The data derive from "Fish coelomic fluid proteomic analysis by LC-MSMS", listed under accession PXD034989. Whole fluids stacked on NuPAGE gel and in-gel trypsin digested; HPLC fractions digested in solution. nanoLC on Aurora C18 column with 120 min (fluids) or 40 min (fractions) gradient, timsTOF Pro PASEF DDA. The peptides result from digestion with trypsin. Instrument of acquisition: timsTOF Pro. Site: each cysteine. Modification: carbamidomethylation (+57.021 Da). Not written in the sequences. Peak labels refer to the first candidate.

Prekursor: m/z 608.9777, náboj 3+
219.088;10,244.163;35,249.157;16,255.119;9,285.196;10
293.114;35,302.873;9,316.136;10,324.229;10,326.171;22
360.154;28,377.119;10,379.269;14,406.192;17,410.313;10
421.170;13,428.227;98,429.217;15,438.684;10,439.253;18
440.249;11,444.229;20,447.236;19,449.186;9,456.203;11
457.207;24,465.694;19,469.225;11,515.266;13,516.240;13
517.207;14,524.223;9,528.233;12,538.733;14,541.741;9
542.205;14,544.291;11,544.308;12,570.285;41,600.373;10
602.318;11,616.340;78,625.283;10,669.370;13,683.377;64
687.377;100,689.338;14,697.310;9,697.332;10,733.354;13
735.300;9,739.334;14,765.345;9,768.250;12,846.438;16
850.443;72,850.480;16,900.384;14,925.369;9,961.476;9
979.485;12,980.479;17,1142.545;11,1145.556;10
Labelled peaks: 244.163 [y2 +PK], 687.377 [y6], 850.443 [y7 +Y], 979.485 [y8 +E], 1142.545 [y9 +Y], 570.285 [b5], 846.438 [b7 +LY], 669.370 [y6-H2O], 961.476 [y8-H2O], 326.171 [b3-H2O], 469.225 [internal EPEL]
Assignment: LTEPELYEYSGIWPK (0.90)
Monoisotopic mass: 1823.8982 Da; Residues whose order the peaks leave open: L1-E5, S10-W13, P14-K15